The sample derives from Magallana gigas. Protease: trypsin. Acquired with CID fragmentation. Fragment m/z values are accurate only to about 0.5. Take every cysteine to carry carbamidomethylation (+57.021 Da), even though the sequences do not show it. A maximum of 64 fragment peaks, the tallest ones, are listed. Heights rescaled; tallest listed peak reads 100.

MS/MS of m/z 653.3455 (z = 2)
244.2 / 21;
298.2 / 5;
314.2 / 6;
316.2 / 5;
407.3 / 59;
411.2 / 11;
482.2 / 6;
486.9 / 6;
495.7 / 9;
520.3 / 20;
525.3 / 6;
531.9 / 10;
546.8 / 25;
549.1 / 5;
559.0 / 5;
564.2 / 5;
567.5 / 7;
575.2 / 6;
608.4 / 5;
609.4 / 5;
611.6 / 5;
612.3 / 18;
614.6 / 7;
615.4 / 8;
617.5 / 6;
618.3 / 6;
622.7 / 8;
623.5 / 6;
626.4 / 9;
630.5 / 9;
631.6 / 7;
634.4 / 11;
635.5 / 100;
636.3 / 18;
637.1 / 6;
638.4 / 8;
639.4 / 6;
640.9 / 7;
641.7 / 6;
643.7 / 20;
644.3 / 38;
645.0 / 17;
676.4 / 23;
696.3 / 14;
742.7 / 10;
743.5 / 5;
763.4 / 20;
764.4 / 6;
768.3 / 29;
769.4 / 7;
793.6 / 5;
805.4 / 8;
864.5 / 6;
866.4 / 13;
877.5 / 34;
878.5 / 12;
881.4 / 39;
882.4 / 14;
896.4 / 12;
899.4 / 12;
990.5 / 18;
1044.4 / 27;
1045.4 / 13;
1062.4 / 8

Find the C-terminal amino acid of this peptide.
Lysine (K)

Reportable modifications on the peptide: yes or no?
No, nothing to report.

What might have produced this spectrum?
EWLNSGVIYPK
Certainty: 0.99
Other contenders: none in contention

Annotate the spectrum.
mz,ion
407.3,y3
881.4,b8-H2O
644.3,parent-H2O 2+
877.5,y8
768.3,b7-H2O
1044.4,b9-H2O
676.4,y6
244.2,y2
763.4,y7
520.3,y4
612.3,b5-H2O
990.5,y9
899.4,b8
878.5,y8 M+1
411.2,b3-H2O
1062.4,b9
525.3,b4-H2O
764.4,y7 M+1
298.2,b2-H2O
316.2,b2

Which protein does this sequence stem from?
Methionine--tRNA ligase, mitochondrial (A0A8W8INT7), residues 207 to 217; it is shared, with other genes numbering 1.

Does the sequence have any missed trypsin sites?
No, none.

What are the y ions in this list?
y2, y3, y4, y6, y7, y8 and y9.